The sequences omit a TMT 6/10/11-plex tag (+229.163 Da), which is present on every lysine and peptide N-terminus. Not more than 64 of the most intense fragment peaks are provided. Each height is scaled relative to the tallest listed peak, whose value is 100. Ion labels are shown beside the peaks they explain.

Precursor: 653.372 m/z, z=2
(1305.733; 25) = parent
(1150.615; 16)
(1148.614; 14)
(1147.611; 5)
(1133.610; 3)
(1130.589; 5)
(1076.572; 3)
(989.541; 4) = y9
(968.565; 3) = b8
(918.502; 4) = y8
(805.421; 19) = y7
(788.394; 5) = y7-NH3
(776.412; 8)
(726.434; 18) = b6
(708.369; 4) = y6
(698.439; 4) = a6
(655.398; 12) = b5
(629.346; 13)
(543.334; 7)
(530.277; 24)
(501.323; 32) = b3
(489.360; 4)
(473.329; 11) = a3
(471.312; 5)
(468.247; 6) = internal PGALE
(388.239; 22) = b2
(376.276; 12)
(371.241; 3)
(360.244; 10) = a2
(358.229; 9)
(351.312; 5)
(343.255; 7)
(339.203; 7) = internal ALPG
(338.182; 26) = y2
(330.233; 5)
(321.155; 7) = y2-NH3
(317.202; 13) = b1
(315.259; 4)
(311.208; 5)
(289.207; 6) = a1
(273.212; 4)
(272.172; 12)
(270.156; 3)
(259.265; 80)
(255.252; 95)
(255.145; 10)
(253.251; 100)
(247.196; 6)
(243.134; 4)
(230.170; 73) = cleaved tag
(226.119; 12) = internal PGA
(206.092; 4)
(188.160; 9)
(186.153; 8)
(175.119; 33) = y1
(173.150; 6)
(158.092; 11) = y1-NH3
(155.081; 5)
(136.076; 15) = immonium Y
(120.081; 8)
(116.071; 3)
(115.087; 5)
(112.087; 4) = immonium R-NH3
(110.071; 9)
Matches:
- SALPGALEYR: 0.99
Modified residues: only the fixed ones
Formula: C56[13C]4H97N14[15N]O17
Bond coverage: 8 of 9
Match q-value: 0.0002
Species: Pisum sativum
Stretches of unproven order: L7-E8

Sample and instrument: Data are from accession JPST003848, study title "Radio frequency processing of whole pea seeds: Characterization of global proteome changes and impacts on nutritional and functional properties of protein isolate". The sample originates from Lathyrus oleraceus subsp. oleraceus. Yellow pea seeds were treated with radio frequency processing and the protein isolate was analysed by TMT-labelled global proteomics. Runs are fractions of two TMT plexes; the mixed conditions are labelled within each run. The sample: material: seed protein isolate. The digesting enzyme was trypsin. Analysis was carried out on Q Exactive.